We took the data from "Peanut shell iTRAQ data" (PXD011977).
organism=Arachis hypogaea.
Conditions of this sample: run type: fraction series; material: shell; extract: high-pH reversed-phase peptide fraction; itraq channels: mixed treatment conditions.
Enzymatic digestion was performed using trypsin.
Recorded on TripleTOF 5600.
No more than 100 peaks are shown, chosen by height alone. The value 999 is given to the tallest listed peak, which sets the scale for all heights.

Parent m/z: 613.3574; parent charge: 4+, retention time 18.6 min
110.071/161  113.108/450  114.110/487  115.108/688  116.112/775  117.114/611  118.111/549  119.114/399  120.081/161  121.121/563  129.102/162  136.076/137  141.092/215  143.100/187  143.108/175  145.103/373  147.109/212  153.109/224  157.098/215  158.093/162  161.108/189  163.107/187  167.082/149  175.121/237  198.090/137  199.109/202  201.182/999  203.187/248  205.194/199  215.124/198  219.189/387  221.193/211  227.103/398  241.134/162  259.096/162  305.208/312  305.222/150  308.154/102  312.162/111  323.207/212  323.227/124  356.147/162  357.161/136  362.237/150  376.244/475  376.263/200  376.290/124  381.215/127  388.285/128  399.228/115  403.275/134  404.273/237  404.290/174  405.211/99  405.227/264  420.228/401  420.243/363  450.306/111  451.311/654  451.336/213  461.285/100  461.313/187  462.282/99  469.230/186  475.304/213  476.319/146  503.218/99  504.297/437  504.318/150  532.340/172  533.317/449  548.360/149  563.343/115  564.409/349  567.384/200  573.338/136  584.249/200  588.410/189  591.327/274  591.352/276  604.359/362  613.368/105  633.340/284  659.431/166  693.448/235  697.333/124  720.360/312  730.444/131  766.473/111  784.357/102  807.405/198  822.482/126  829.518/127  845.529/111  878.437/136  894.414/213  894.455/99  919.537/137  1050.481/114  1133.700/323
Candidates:
  (itraq8)-VEAPK(itraq8)PSLTPEELK(itraq8) (confidence 99%)
Mods: an iTRAQ 8-plex tag on the N-terminus, an iTRAQ 8-plex tag on K5 and an iTRAQ 8-plex tag on K14; Monoisotopic mass: 2449.4560 Da; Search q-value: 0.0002; Observed mass: 2449.400 Da; Order taken from the database: P4-K5, P6-T9
Peak identities:
113.108,reporter ion
114.110,reporter ion
115.108,reporter ion
116.112,reporter ion
117.114,reporter ion
118.111,reporter ion
119.114,reporter ion
121.121,reporter ion
305.208,whole tag
376.290,a1
404.273,b1
451.311,y1
533.317,b2
564.409,y2
604.359,b3
613.368,precursor⁴⁺
693.448,y3
766.473,b9²⁺
822.482,y4
919.537,y5
1133.700,b5
Probably co-isolated: (itraq8)-AQSMGDASSLDFM(ox)R (3+), giving y1 175.121, y4 584.249, y5 697.333, y6 784.357, b6 894.414